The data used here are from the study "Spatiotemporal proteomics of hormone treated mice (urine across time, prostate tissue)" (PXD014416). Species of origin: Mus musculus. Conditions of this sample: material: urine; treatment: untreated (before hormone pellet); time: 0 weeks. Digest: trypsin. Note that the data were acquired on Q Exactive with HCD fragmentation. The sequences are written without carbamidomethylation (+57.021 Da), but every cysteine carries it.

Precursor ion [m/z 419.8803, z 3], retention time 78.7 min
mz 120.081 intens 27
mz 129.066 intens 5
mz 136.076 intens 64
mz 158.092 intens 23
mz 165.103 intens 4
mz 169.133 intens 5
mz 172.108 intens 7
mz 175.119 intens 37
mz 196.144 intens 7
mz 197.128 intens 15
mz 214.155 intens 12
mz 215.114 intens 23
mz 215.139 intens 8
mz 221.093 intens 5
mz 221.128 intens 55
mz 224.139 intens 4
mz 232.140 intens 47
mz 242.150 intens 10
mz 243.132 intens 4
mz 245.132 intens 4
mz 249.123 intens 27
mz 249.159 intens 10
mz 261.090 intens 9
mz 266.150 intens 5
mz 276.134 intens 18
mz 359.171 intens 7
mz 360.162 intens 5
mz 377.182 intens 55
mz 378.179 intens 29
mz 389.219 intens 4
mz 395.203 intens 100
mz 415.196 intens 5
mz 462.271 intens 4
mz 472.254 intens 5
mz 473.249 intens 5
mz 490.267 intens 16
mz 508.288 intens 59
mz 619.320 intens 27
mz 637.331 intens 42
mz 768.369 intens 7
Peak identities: 395.203 = y3; 136.076 = imm(Y); 508.288 = y4; 221.128 = a2; 377.182 = b3; 232.140 = y2; 637.331 = y5; 175.119 = y1; 378.179 = y3-NH3; 619.320 = y5-H2O; 120.081 = imm(F); 249.123 = b2; 158.092 = y1-NH3; 215.114 = y2-NH3; 276.134 = int FQ; 490.267 = b4; 214.155 = int QL-CO; 242.150 = int QL; 261.090 = int ME; 215.139 = int EL-CO; 359.171 = b3-H2O; 768.369 = y6; 221.093 = int YG; 472.254 = b4-H2O; 245.132 = int LM; 243.132 = int EL; 462.271 = a4; 389.219 = int FQL
Best hit: TFQLMELYGR
P(correct): 99%
Other candidates: none found
Calculated mass: 1256.6223 Da; Precursor mass error: -2.6 ppm; Backbone bonds with an ion: 8 of 9; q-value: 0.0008; Stretches of unproven order: T1-F2